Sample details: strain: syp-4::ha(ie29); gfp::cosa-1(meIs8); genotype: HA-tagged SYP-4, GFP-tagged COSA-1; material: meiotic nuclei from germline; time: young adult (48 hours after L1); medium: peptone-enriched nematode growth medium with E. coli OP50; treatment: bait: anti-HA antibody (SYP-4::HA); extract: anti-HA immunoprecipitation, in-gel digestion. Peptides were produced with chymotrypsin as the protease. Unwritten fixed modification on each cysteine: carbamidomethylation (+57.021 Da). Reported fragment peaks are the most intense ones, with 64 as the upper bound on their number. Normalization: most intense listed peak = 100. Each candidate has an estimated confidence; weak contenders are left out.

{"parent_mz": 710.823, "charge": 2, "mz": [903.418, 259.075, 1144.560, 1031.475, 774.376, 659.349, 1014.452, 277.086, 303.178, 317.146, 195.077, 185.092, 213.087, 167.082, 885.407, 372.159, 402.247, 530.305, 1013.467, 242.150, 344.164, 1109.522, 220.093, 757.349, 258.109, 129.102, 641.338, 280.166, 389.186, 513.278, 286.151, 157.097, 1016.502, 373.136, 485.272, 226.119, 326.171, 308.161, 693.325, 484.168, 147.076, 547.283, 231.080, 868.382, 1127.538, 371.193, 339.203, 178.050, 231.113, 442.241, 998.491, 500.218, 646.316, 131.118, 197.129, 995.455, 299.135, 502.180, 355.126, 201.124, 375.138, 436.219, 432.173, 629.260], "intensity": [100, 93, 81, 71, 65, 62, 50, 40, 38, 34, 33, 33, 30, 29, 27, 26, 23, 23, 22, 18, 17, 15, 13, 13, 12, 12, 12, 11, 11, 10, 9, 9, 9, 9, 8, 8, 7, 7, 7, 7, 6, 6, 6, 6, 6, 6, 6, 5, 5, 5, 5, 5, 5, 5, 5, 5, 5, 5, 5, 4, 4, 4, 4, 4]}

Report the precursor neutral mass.
1419.631 Da, which is the difference m/z − 1.00728 multiplied by 2.

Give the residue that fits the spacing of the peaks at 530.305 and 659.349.
The peaks are 129.044 apart, matching glutamate (E) with residue mass 129.043.

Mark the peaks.
147.076 -> y1+, 303.178 -> y2+, 402.247 -> y3+, 530.305 -> y4+, 659.349 -> y5+, 774.376 -> y6+, 903.418 -> y7+, 1031.475 -> y8+, 1144.560 -> y9+, 277.086 -> b2+, 286.151 -> y2-NH3+, 513.278 -> y4-NH3+, 641.338 -> y5-H2O+, 757.349 -> y6-NH3+, 885.407 -> y7-H2O+, 1013.467 -> y8-H2O+, 1014.452 -> y8-NH3+, 1127.538 -> y9-NH3+, 213.087 -> b2-CH4SO+, 259.075 -> b2-H2O+, 326.171 -> b3-CH4SO+, 372.159 -> b3-H2O+, 500.218 -> b4-H2O+, 629.260 -> b5-H2O+, 242.150 -> internal LQ, 258.109 -> internal QE, 355.126 -> internal QED-H2O, 371.193 -> internal LQE, 373.136 -> internal QED, 389.186 -> internal M[+15.9949]LQ, 502.180 -> internal QEDE

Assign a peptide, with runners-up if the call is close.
{"EM[+15.9949]LQEDEQVRQ": 0.99}